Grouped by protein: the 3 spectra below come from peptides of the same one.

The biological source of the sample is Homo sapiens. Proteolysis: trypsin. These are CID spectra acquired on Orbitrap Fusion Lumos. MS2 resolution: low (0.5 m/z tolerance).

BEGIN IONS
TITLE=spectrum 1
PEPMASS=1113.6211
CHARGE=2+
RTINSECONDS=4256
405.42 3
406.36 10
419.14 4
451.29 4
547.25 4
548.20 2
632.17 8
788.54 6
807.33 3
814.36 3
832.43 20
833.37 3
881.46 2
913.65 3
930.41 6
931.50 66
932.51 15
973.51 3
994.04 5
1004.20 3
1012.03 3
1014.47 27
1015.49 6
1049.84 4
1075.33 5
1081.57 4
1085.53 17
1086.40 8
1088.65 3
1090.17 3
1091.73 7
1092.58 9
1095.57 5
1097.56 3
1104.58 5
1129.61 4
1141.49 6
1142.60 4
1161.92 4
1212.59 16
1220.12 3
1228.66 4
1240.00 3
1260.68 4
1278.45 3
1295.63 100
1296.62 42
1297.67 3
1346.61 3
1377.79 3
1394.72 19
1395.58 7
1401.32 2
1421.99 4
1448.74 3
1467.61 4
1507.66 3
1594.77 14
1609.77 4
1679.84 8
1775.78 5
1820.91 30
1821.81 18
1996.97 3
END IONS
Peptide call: [TMTpro]-TPESIVPIAPELQPSTSR
Confidence: confident
What each peak is: 406.36: b1, 547.25: y5, 632.17: b3, 814.36: b5-H2O, 832.43: b5, 833.37: b5 isotope, 931.50: b6, 932.51: b6 isotope, 1014.47: y9, 1015.49: y9 isotope, 1085.53: y10, 1086.40: y10 isotope, 1104.58: precursor-H2O++, 1141.49: b8, 1142.60: b8 isotope, 1212.59: b9, 1295.63: y12, 1296.62: y12 isotope, 1394.72: y13, 1395.58: y13 isotope, 1507.66: y14, 1594.77: y15, 1679.84: b13, 1820.91: y17, 1821.81: y17 isotope

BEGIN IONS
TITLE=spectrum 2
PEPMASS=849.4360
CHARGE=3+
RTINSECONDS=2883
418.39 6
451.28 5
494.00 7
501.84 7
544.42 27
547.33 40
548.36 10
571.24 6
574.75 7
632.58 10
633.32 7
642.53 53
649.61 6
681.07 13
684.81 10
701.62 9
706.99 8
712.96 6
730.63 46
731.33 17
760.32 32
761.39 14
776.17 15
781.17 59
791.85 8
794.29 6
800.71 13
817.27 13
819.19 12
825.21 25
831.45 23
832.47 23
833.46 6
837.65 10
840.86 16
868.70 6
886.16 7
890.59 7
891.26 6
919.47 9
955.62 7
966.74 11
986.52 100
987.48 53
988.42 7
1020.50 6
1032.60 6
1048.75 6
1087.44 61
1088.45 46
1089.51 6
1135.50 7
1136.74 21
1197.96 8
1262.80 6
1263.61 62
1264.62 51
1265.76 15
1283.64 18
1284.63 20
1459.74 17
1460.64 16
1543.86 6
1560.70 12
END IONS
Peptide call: [TMTpro]-LEPSTSTDQPVTPEPTSQATR
Confidence: confident
What each peak is: 418.39: b1, 544.42: y10++, 547.33: b2, 548.36: b2 isotope, 633.32: y12-H2O++, 642.53: y12++, 681.07: b10++, 730.63: b11++, 731.33: b4, 760.32: y7, 761.39: y7 isotope, 781.17: b12++, 919.47: b6, 986.52: y9, 987.48: y9 isotope, 1020.50: b7, 1087.44: y10, 1088.45: y10 isotope, 1135.50: b8, 1263.61: b9, 1264.62: b9 isotope, 1283.64: y12, 1459.74: b11, 1460.64: b11 isotope, 1543.86: b12-NH3, 1560.70: b12

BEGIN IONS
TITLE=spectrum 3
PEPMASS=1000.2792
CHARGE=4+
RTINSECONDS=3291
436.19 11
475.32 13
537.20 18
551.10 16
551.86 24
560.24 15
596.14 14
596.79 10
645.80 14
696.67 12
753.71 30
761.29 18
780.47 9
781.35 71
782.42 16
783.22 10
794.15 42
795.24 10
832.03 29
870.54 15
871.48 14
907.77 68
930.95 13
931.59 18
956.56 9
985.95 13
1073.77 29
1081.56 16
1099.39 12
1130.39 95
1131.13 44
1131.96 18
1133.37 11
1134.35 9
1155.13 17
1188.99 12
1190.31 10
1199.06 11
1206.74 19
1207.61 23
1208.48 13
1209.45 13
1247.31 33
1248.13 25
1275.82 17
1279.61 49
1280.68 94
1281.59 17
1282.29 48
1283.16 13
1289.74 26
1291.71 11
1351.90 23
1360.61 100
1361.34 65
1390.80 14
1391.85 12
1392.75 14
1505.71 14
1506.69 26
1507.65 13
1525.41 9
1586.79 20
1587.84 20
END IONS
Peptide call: [TMTpro]-MTPFPATSAAPEPHPSTSTAQPVTPK[TMTpro]PTSQATR
Confidence: confident
What each peak is: 436.19: b1, 475.32: y4 or b6++, 537.20: b2, 596.79: y8++, 753.71: y19+++, 781.35: b4, 782.42: b4 isotope, 794.15: y12++, 832.03: y21+++, 870.54: b14++, 930.95: y24+++, 1081.56: y18++, 1130.39: y19++, 1199.06: y20++, 1206.74: b21++, 1247.31: y21++, 1279.61: b10, 1289.74: y9, 1360.61: y23++, 1390.80: y10, 1391.85: y10 isotope, 1505.71: b12, 1525.41: y27++, 1586.79: y12, 1587.84: y12 isotope

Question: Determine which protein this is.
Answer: Mediator of DNA damage checkpoint protein 1 (MDC1, Q14676).